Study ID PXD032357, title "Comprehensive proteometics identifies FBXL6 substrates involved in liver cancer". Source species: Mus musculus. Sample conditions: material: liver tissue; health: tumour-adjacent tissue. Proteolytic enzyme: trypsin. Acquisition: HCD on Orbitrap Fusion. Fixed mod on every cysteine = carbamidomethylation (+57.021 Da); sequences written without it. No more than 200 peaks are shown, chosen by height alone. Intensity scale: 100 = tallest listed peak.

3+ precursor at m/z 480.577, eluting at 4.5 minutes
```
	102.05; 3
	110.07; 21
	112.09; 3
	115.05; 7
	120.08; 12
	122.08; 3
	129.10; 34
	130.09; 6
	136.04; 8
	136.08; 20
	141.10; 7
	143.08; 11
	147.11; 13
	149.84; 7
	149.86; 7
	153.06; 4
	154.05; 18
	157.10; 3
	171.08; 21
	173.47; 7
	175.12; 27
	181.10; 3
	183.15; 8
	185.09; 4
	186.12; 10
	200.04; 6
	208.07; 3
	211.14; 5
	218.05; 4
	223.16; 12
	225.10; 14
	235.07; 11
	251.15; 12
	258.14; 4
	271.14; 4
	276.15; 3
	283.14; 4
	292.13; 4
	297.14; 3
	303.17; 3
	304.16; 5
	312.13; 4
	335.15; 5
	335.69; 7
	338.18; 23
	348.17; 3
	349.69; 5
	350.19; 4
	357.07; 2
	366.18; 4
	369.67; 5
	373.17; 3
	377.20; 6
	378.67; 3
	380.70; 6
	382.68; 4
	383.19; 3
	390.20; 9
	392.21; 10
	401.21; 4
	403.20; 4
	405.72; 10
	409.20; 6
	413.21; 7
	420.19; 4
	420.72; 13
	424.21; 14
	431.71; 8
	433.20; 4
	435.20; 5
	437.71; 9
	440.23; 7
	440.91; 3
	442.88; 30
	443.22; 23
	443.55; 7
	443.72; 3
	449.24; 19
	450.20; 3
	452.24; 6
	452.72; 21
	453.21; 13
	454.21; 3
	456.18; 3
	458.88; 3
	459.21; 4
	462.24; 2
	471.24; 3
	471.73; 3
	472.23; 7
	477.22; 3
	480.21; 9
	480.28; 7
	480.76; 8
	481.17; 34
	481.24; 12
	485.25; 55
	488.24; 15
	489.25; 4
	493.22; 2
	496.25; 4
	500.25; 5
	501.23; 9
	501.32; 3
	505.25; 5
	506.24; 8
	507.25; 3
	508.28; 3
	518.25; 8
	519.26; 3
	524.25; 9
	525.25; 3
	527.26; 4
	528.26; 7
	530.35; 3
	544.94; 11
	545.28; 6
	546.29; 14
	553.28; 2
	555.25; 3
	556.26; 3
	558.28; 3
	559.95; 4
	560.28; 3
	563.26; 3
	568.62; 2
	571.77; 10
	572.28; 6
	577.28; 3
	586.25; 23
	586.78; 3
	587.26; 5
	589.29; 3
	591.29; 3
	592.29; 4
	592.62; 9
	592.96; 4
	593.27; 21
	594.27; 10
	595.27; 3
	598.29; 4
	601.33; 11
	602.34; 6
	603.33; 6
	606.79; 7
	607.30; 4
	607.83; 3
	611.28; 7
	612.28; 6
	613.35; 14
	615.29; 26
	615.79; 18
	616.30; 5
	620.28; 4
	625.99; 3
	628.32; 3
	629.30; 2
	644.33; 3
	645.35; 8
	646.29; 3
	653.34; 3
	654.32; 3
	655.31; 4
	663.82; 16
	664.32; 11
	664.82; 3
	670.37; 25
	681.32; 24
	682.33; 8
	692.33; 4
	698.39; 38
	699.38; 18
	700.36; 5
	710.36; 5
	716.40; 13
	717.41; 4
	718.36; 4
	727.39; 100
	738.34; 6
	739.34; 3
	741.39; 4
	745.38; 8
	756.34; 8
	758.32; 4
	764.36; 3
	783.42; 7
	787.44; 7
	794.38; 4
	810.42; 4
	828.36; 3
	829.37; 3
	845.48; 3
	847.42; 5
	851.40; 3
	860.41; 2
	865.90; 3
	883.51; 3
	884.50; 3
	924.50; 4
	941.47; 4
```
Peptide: LPSSNK[GG]IHNCR
Conf.: very strong, 99%
Other possibilities: none close
Modifications: a diglycine remnant of ubiquitin on K6
Calculated mass: 1438.7099 Da
Bond coverage: 9 of 10
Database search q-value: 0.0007
From protein: Mitochondrial amidoxime reducing component 2 (Mtarc2, Q922Q1)
Position in protein: 139-149
Organism: Mus musculus
Peak labels: 110.07: H immonium, 112.09: R-NH3 immonium, 175.12: y1, 183.15: a2, 211.14: b2, 225.10: y3++, 442.88: y10+++, 443.22: y10+++ iso1, 443.55: y10+++ iso2, 471.24: y6++, 528.26: y7++, 563.26: y8-NH3++, 571.77: y8++, 572.28: y8++ iso1, 586.25: y4, 615.29: y9++, 615.79: y9++ iso1, 655.31: y10-NH3++, 663.82: y10++, 664.32: y10++ iso1, 664.82: y10++ iso2, 741.39: b6, 941.47: y6